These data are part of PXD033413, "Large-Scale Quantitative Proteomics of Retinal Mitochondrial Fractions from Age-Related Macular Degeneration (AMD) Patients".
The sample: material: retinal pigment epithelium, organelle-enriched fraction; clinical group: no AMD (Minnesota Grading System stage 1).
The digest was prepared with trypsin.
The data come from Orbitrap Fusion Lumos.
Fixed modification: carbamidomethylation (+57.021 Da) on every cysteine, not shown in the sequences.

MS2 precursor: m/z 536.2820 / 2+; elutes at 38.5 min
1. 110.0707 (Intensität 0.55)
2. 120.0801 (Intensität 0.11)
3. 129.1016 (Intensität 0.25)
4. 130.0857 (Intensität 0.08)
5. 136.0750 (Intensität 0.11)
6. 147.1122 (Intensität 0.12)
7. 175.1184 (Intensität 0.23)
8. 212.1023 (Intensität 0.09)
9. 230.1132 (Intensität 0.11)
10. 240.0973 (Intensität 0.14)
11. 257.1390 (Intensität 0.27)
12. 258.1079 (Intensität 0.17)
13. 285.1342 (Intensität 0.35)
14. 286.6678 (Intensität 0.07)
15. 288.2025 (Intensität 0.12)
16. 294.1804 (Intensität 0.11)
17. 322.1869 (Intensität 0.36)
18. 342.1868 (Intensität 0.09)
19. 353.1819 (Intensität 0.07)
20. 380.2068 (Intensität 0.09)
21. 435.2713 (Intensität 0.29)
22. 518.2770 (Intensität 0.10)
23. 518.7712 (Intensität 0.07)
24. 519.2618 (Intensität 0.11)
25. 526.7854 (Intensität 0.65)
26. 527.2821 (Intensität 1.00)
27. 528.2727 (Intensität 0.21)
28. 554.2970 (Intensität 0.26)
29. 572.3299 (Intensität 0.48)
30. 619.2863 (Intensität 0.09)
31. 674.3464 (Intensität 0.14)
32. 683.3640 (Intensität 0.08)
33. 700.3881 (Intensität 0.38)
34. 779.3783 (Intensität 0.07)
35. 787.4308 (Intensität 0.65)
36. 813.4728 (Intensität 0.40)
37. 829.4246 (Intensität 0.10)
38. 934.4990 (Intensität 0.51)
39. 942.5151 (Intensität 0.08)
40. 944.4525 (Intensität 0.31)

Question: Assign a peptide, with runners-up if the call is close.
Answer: HFLQEELR
Probability: 0.99
Other possibilities: none close

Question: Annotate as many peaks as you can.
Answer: {"imm. H": 110.0707, "imm. F": 120.0801, "y1": 175.1184, "a2": 257.1390, "b2": 285.1342, "y2": 288.2025, "b3-H2O": 380.2068, "precursor-H2O²⁺": 527.2821, "y4-H2O": 528.2727, "y5": 674.3464, "y6": 787.4308, "y7": 934.4990}
Looks chimeric with: QEIQHLFR (2+, m/z 535.79): b2 258.1079, y2 322.1869, y3 435.2713, y4 572.3299, y5 700.3881, y6 813.4728, y7 942.5151